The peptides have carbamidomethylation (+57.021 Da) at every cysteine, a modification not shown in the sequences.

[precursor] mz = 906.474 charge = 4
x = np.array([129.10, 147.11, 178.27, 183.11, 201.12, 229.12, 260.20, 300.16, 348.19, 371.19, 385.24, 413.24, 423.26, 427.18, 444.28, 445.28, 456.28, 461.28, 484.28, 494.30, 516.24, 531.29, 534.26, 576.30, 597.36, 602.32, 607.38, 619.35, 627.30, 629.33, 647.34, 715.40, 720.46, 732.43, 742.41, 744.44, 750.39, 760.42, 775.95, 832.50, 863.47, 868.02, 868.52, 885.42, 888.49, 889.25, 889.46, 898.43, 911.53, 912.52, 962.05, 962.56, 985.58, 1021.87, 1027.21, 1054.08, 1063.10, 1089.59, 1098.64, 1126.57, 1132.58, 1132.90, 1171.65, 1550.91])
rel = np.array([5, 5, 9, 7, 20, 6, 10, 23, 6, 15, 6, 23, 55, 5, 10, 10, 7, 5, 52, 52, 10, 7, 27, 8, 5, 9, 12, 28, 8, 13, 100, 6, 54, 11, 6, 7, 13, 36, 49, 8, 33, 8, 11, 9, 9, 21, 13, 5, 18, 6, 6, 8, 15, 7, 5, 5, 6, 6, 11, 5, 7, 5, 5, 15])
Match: EVESVTPEHCIFASNTSALPINQIAAVSKRPEK
Match confidence: highly likely
Also possible: none
PTMs: only the fixed ones
Elemental formula: C157H256N44O52S
Calculated monoisotopic mass: 3621.8461 Da
Explained intensity: 20%
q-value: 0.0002
Taxon: Mus musculus
Neutral mass: 3621.867 Da
Fragment ions: 129.10 -> y1-H2O, 147.11 -> y1, 201.12 -> a2, 229.12 -> b2, 427.18 -> b4-H2O, 627.30 -> b6-H2O, 744.44 -> y6, 775.95 -> y14²⁺, 832.50 -> y15²⁺, 868.02 -> y16²⁺, 868.52 -> y16²⁺+i, 911.53 -> y17²⁺, 985.58 -> y9, 1027.21 -> y28³⁺, 1054.08 -> y20-NH3²⁺, 1171.65 -> y22²⁺, 1550.91 -> y14

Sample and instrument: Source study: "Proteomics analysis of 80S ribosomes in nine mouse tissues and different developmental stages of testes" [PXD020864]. The sample under study is from Mus musculus. Recorded for this sample: material: kidney; time: adult; extract: 80S ribosome (monosome) proteins. The digest was prepared with trypsin. For these measurements the instrument was Orbitrap Fusion Lumos and fragmentation was done by HCD.